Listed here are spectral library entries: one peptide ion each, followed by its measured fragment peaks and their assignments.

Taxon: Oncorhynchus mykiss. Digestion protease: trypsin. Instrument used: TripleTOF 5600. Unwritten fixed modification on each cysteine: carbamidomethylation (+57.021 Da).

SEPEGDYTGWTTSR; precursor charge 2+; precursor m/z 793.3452
226.125	13	?
227.107	14	?
257.093	13	?
363.187	13	?
367.182	13	?
381.178	14	?
393.210	13	?
399.134	14	?
409.204	13	?
415.152	13	?
439.218	13	?
464.245	33	y4
466.257	13	?
518.190	13	?
563.281	20	?
573.252	13	?
591.282	13	?
622.334	13	?
628.294	13	?
650.328	22	y5
669.328	14	?
693.321	20	?
707.338	47	y6
747.332	21	?
809.407	13	?
812.424	13	?
879.360	13	?
907.440	13	?
933.400	20	?
935.327	13	?
942.400	13	?
971.453	100	y8
1017.448	13	?
1041.416	20	?
1068.473	13	y9-H2O
1114.485	13	?
1131.481	13	?
1132.501	26	?
1133.478	20	?
1143.512	80	y10
1188.518	20	?
1254.547	13	y11-H2O
1268.563	13	?
1269.591	27	?
1272.546	40	y11
1273.518	13	?
1369.504	7	?
1369.589	67	?
1369.610	47	y12
1413.689	20	?
1472.666	7	?
Posterior probability: 0.99